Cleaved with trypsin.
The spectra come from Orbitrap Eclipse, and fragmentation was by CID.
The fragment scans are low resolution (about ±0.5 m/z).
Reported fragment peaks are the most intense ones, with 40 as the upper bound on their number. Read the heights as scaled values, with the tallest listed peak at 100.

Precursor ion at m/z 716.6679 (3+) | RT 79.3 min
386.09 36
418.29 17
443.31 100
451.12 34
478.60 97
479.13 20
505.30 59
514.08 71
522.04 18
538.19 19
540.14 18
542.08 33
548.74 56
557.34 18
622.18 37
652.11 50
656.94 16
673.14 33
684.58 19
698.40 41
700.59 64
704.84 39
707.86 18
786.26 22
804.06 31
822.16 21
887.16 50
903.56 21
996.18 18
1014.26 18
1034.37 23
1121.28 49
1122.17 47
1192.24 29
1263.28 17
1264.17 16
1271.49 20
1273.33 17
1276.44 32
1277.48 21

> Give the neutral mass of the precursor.
In daltons, 2146.982, from (m/z − 1.00728) × 3.

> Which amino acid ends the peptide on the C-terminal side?
Arginine, symbol R.

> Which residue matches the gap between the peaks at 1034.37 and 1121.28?
Spacing 86.91 -> serine (S), residue mass 87.03.

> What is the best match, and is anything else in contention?
#1 (+304.21)-AEEHNAASFTEDGFYR (very high, 99%)

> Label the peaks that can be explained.
443.31 b5^2, 478.60 b6^2, 514.08 b7^2, 548.74 y14^3 or b8-18^2, 887.16 y7, 1121.28 y9, 622.18 b9-18^2, 386.09 b4^2, 542.08 y4, 804.06 b12^2, 1192.24 y10, 1034.37 y8, 786.26 y6, 822.16 y14^2, 1263.28 y11, 1264.17 y11+i, 656.94 y5

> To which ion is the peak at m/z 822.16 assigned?
At m/z 822.16 the ion is y14^2, which denotes the last 14 residues (EHNAASFTEDGFYR), charge 2+.

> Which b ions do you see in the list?
b4, b5, b6, b7 and b12.